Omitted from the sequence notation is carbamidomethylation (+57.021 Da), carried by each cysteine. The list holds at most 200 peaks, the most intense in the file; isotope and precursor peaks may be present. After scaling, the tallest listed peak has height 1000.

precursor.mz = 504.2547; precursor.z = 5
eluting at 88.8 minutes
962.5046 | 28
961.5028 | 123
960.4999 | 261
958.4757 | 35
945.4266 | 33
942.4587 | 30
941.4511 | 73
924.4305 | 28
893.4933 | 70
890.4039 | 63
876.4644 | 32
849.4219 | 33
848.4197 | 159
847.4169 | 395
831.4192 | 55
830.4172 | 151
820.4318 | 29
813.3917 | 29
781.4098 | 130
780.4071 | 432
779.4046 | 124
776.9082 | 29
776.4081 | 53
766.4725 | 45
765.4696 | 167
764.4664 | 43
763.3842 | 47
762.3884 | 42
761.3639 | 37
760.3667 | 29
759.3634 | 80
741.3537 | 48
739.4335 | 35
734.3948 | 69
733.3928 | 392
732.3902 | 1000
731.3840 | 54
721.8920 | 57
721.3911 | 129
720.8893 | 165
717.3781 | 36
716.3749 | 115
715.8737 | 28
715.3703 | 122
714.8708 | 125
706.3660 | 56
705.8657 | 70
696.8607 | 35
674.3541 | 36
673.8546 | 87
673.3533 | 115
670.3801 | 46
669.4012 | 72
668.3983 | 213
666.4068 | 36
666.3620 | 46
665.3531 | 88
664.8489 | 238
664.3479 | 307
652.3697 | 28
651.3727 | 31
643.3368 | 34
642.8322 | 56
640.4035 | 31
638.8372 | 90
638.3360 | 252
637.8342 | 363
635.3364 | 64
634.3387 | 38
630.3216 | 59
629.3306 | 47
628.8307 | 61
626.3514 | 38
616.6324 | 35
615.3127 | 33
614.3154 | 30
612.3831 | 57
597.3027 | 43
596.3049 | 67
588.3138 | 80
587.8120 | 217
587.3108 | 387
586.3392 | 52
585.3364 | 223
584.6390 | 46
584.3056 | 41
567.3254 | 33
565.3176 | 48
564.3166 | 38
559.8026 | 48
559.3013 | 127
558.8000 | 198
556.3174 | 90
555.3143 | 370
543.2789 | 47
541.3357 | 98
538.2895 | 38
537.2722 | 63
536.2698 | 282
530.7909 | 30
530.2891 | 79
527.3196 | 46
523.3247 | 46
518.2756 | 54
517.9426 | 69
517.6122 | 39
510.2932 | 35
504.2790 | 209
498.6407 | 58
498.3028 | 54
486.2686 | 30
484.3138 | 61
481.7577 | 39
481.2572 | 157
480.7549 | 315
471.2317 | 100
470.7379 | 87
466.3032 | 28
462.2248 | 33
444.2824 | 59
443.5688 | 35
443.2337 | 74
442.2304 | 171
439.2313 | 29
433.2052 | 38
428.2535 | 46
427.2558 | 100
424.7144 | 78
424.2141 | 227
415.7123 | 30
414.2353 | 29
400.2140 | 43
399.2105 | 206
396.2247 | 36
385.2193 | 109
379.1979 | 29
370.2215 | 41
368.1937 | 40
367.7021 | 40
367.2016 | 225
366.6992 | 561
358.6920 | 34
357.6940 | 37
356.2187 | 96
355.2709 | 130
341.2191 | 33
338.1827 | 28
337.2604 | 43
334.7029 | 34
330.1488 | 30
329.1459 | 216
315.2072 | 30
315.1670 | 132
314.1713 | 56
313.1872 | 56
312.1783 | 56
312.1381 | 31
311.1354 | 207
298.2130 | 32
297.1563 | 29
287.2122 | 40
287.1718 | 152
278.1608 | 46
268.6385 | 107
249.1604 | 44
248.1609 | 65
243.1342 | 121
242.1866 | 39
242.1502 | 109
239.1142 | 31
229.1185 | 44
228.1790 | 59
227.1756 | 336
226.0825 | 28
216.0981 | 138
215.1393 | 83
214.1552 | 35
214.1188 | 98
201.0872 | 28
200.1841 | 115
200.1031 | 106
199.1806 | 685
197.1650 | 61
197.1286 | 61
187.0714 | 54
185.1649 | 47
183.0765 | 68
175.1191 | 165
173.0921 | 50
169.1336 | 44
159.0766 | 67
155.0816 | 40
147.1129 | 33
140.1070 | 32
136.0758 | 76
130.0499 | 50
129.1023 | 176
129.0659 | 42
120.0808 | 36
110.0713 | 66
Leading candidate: KLLEGEESRLESGMQNMSIHTK (fairly high, 90%)
Theoretical neutral mass: 2516.2363 Da
Error: +0.3 ppm
Bond coverage: 14 of 21
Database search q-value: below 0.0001
Source protein: Keratin, type II cytoskeletal 8 (KRT8, P05787)
Species: Homo sapiens
Measured neutral mass: 2516.237 Da
Order taken from the database: K1-L2, E7-G13
Fragment matches:
110.0713  imm. H
129.1023  y1-H2O
147.1129  y1
169.1336  b3-H2O++
242.1866  b2
248.1609  y2
337.2604  b3-H2O
355.2709  b3
358.6920  y6++
368.1937  y3-NH3
385.2193  y3
415.7123  y7++
466.3032  b4-H2O
470.7379  y8-H2O++
471.2317  y8-NH3++
484.3138  b4
498.3028  y4
523.3247  b5-H2O
541.3357  b5
567.3254  y5-H2O
585.3364  y5
586.3392  y5 isotope
616.6324  y16+++
670.3801  b6
705.8657  b13-H2O++
706.3660  b13-H2O++ isotope
714.8708  b13++
715.3703  b13++ isotope
715.8737  b13++ 2nd isotope
759.3634  y20+++
813.3917  y7-NH3
830.4172  y7
831.4192  y7 isotope
941.4511  y8-NH3
942.4587  y8-NH3 isotope
958.4757  y8
Probable co-eluting peptide: LLEAQIATGGVIDPVHSHR [z=4] - y1 175.1191, b2 227.1756, y2 312.1783, b3 356.2187, y3 399.2105, b4 427.2558, y4 536.2698, b5 555.3143, y5 635.3364, b6 668.3983, y6 732.3902, b7 739.4335, y7 847.4169, y8 960.4999

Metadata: Species listed for the study: Escherichia coli and Homo sapiens. Sample details: strain: A549; material: cells; treatment: no fixation; dose: 1 mM labeling reagent; time: 30 min labeling; medium: Ham's F-12K with 10% FBS. Proteins were cut into peptides with trypsin. Recorded with HCD fragmentation (instrument: Orbitrap Eclipse).